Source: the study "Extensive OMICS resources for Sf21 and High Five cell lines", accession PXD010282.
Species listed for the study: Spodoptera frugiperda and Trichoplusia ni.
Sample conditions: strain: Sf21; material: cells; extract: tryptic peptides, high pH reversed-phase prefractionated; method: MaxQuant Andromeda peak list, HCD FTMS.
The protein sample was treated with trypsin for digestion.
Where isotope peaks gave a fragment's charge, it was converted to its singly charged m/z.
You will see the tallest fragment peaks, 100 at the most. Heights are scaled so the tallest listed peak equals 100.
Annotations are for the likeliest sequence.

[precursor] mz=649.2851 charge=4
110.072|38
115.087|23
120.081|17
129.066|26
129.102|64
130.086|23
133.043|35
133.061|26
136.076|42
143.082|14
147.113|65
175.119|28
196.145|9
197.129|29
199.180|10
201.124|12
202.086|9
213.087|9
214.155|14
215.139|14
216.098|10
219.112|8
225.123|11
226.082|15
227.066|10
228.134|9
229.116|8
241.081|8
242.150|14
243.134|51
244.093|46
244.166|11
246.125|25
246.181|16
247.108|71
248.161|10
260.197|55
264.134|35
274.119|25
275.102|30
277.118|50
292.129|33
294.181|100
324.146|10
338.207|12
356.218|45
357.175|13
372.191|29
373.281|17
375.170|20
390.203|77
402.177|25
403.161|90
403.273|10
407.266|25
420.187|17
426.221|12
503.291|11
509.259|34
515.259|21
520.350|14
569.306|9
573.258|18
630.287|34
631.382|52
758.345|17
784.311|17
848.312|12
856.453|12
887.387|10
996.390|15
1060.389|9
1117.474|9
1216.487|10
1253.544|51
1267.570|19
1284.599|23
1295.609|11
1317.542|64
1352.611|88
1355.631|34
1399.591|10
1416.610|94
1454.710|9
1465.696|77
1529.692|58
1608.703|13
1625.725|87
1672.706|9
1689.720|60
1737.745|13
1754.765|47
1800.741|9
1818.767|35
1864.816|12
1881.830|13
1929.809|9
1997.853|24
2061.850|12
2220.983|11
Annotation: 175.119: y1 | 426.221: y3 | 573.258: y4 | 848.312: y6 | 1060.389: y8 | 1216.487: y9 | 1317.542: y10 | 1416.610: y11 | 1529.692: y12 | 1689.720: y13 | 1818.767: y14 | 2061.850: y16 | 292.129: b2 | 420.187: b3 | 509.259: y4-CH4SO | 784.311: y6-CH4SO | 996.390: y8-CH4SO | 1253.544: y10-CH4SO | 1352.611: y11-CH4SO | 1399.591: y11-NH3 | 1465.696: y12-CH4SO | 1625.725: y13-CH4SO | 1672.706: y13-NH3 | 1754.765: y14-CH4SO | 1800.741: y14-H2O | 1929.809: y15-NH3 | 1997.853: y16-CH4SO | 274.119: b2-H2O | 275.102: b2-NH3 | 402.177: b3-H2O | 403.161: b3-NH3 | 515.259: b4-H2O | 630.287: b5-H2O | 758.345: b6-H2O | 887.387: b7-H2O | 264.134: a2 | 357.175: int. QID | 110.072: Imm-H | 133.043: Imm-C(cam) | 136.076: Imm-Y
Likeliest peptide: QYQIDQEC(cam)LVTRPDC(cam)DM(ox)HNR
Probability: 0.99
Modified residues: carbamidomethylation on C8, carbamidomethylation on C15 and oxidation on M17; Molecular formula: C104H164N34O38S3; Error: +0.2 ppm; Intensity explained: 49%; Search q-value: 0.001; Protein: Palmitoyltransferase (LOC118265476, A0A2H1V6A9); Location: 17-36; Taxon: Spodoptera frugiperda; Precursor neutral mass: 2593.111 Da; Stretches of unproven order: Q1-Y2, D5-Q6, P13-D14, C15-D16, H18-N19